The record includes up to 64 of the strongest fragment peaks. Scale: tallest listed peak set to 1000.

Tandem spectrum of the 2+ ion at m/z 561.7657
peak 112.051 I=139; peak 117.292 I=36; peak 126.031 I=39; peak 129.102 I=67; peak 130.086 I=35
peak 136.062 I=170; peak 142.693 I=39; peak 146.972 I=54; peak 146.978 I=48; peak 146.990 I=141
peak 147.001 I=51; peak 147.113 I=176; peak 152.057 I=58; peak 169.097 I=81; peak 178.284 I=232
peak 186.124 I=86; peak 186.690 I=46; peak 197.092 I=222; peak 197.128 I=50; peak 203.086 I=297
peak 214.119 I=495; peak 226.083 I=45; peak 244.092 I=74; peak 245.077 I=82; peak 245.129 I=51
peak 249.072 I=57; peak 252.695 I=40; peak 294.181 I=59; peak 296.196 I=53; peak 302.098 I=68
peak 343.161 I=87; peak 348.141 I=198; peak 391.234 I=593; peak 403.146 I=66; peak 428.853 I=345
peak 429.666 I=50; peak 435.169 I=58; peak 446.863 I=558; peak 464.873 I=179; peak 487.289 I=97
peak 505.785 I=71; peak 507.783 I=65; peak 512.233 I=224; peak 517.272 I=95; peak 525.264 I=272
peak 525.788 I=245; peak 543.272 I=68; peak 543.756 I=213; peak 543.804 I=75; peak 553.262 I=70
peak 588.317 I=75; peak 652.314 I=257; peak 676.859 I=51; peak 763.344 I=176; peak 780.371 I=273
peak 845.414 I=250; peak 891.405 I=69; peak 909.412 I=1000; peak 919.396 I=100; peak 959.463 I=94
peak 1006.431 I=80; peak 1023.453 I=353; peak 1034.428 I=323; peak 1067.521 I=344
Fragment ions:
ion	m/z
y1	147.113
y2	294.181
y3	391.234
y5	652.314
y6	780.371
y7	909.412
y8	1023.453
y8(2+)	512.233
b2	214.119
b3	343.161
y1-H2O	129.102
y1-NH3	130.086
y5-CH4SO	588.317
y6-NH3	763.344
y7-CH4SO	845.414
y7-H2O	891.405
y8-CH4SO	959.463
y8-NH3	1006.431
b2-NH3	197.092
a2	186.124
internal-NE-H2O	226.083
internal-NE	244.092
internal-PF	245.129
Interpretation: VNEQNM[Oxidation]PFK
Posterior probability: 99%
Formula: C48H75N13O16S
Precursor neutral mass: 1121.517 Da
Order not shown by the fragments: N5-M6

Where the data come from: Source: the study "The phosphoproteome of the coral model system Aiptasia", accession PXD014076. The sample was sourced from Exaiptasia diaphana. Sample details: material: whole anemones; extract: TiO2 phosphopeptide enrichment after high pH fractionation. The protease here was trypsin. Note that fragments of known charge are reported as if singly charged.